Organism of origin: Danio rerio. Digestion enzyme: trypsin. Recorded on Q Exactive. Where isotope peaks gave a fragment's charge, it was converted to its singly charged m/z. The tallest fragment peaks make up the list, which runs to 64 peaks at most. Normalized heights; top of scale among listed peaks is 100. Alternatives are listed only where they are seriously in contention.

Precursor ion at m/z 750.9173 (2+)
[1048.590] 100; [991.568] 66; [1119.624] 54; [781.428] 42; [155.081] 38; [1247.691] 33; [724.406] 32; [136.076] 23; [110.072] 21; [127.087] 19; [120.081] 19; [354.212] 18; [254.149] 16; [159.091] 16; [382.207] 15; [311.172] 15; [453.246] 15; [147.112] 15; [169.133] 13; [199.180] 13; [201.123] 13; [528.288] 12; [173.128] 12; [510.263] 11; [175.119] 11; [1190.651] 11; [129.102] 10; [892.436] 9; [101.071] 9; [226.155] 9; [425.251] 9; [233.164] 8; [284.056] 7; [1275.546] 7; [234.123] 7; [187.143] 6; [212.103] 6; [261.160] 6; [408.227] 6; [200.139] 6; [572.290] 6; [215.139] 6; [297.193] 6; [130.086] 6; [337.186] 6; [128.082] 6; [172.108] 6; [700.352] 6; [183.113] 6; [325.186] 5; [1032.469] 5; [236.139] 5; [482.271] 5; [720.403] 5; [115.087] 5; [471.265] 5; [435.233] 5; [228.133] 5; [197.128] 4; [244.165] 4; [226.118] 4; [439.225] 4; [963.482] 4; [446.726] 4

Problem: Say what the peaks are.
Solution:
| m/z | ion |
|---|---|
| 127.087 | a2 |
| 155.081 | b2 |
| 169.133 | internal PV-CO |
| 175.119 | y1 |
| 197.128 | internal PV |
| 226.118 | internal AGP |
| 226.155 | a3 |
| 228.133 | internal VGA |
| 236.139 | b3-H2O |
| 254.149 | b3 |
| 311.172 | b4 |
| 325.186 | internal PVGA |
| 354.212 | a5 |
| 382.207 | b5 |
| 425.251 | a6 |
| 435.233 | b6-H2O |
| 453.246 | b6 |
| 471.265 | y5 |
| 482.271 | a7 |
| 510.263 | b7 |
| 528.288 | y6 |
| 720.403 | b9 |
| 724.406 | y8 |
| 781.428 | y9 |
| 991.568 | y11 |
| 1048.590 | y12 |
| 1119.624 | y13 |
| 1190.651 | y14 |
| 1247.691 | y15 |

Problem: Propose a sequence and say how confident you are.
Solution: GPVGAAGPLGPVGPAGAR (very high, 99%)